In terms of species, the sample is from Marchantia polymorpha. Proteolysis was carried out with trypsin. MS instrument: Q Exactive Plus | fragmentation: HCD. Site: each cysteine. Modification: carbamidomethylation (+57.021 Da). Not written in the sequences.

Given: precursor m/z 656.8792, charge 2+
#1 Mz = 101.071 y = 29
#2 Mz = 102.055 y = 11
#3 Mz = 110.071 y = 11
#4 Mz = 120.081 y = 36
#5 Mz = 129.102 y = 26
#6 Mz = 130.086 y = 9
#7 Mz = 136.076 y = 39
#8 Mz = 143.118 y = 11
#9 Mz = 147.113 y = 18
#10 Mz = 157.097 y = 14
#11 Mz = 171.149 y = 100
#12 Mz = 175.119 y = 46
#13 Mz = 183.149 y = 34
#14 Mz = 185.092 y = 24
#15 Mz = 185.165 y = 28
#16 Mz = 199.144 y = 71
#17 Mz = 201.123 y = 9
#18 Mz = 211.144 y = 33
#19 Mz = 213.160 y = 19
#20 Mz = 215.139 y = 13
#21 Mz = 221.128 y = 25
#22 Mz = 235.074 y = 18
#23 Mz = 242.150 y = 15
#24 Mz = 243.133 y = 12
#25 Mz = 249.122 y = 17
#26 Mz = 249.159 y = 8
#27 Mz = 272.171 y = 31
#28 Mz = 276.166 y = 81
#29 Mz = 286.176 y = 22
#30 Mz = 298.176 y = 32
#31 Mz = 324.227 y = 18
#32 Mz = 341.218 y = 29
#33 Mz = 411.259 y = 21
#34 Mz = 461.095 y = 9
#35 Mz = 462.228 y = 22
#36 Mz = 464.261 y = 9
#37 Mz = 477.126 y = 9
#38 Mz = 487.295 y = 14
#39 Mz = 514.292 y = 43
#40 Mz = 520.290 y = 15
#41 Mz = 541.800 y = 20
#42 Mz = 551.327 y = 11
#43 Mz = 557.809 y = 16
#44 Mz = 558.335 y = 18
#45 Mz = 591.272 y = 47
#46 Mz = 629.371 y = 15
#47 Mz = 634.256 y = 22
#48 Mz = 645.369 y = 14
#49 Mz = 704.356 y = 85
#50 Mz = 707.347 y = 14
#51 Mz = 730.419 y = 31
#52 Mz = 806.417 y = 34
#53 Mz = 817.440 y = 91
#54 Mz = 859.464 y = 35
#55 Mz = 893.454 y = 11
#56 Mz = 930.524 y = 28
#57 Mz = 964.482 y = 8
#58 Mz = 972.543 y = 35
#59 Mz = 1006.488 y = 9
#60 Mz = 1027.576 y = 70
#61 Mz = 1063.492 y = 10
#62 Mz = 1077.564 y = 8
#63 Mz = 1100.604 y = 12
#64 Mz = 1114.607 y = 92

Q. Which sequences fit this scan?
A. VVSPILLEADTR
Certainty: almost certain

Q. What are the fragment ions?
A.
  102.055 immonium E
  157.097 int. SP-CO
  171.149 a2
  175.119 y1
  183.149 int. PI-CO
  185.092 int. SP
  199.144 b2
  211.144 int. PI
  215.139 int. LE-CO
  243.133 int. LE
  276.166 y2
  286.176 b3
  298.176 int. SPI
  324.227 int. PIL
  411.259 int. SPIL
  462.228 y4
  514.292 y9++
  557.809 y10++
  591.272 y5
  704.356 y6
  817.440 y7
  930.524 y8
  1027.576 y9
  1114.607 y10

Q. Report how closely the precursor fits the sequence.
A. The error is +3.1 ppm, given a calculated m/z of 656.8772.

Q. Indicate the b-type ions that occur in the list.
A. b2 and b3.

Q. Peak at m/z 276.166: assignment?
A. The signal at m/z 276.166 is annotated y2: the last 2 residues (TR), charge 1+.